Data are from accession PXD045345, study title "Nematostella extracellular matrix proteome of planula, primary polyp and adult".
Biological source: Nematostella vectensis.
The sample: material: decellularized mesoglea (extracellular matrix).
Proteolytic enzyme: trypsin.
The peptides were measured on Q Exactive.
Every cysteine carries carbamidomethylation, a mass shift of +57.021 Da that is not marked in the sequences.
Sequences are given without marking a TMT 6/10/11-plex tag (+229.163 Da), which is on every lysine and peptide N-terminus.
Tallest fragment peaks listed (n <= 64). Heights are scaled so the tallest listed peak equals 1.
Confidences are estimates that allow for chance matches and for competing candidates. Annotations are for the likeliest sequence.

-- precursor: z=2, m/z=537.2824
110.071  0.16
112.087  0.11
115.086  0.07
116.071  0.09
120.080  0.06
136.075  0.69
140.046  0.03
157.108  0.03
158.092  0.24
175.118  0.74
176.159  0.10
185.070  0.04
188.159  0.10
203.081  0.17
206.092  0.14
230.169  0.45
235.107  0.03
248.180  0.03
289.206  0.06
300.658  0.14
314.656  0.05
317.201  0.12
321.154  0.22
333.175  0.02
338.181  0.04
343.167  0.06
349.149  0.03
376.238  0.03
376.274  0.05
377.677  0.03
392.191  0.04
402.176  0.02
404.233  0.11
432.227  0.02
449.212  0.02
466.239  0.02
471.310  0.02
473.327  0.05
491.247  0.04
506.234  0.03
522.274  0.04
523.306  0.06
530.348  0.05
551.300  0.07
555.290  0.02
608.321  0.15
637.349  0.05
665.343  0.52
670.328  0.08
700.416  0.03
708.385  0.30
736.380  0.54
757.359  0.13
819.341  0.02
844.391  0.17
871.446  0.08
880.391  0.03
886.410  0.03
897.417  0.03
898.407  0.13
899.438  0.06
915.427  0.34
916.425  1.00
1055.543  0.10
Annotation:
ion	m/z
y1	175.12
y2	338.18
y4	466.24
y6	670.33
y7	757.36
b1	317.20
b2	404.23
b3	551.30
b4	608.32
b5	665.34
b6	736.38
b7	899.44
y1-H2O	157.11
y1-NH3	158.09
y2-NH3	321.15
y3-NH3	392.19
y4-NH3	449.21
y5-NH3	506.23
a1	289.21
a2	376.24
a3	523.31
a5	637.35
a6	708.39
a7	871.45
internal SF	235.11
internal SFGG	349.15
imm. R-NH3	112.09
imm. F	120.08
imm. Y	136.08
tag ion	230.17
Proposed peptides:
1. SSFGGAYR	99%
Chemical formula: C45[13C]4H73N12[15N]O14 | Calculated monoisotopic mass: 1072.5504 Da | Error: -0.2 ppm | Explained intensity: 60% | Cleavages seen: 7 of 7 | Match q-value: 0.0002 | Taxon: Nematostella vectensis | Measured neutral mass: 1072.550 Da | Stretches of unproven order: none